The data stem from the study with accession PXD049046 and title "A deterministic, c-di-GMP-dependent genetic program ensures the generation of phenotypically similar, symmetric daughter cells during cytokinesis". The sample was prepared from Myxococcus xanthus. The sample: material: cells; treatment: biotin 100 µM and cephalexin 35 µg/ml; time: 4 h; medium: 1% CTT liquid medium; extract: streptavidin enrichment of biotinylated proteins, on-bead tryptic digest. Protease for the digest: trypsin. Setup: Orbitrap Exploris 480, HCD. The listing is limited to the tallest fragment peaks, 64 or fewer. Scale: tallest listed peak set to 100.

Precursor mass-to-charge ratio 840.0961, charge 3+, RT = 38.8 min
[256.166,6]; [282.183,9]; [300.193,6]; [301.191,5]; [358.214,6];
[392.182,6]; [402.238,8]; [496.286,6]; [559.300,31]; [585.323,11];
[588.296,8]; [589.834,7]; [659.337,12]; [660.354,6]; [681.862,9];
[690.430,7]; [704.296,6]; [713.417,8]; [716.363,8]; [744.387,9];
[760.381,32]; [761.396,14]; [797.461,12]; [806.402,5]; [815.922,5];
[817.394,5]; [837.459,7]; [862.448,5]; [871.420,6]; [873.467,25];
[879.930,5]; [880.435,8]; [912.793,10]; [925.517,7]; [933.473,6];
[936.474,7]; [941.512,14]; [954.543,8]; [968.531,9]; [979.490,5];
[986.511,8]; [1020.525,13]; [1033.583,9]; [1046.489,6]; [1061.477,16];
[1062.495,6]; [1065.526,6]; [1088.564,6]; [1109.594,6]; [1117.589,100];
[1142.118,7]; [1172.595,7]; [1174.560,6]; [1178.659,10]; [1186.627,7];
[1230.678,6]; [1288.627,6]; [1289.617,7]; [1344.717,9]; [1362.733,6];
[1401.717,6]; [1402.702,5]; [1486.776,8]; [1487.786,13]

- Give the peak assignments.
  301.19 y3 +GPK | 402.24 y4 +T | 588.30 y6 +DA | 659.34 y7 +A | 760.38 y8 +T | 873.47 y9 +L | 1020.53 y10 +F | 1117.59 y11 +P | 559.30 y11++ | 1230.68 y12 +L | 1344.72 y13 +N | 585.32 b6 | 716.36 b7 +M | 1061.48 b10 +ETD | 1174.56 b11 +I | 1288.63 b12 +N | 1401.72 b13 +L | 496.29 b5-H2O | 358.21 internal LPF

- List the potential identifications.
  IELSAAMETDINLPFLTADATGPK, secure, 99%

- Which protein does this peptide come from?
  Chaperone protein DnaK (dnaK, Q1D7I0), residues 264 to 287.

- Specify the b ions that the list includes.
  b6, b7, b10, b11, b12 and b13.

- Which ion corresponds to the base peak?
  The annotation at m/z 1117.589 is y11, which stands for the last 11 residues (PFLTADATGPK), charge 1+.

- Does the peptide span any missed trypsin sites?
  There are none.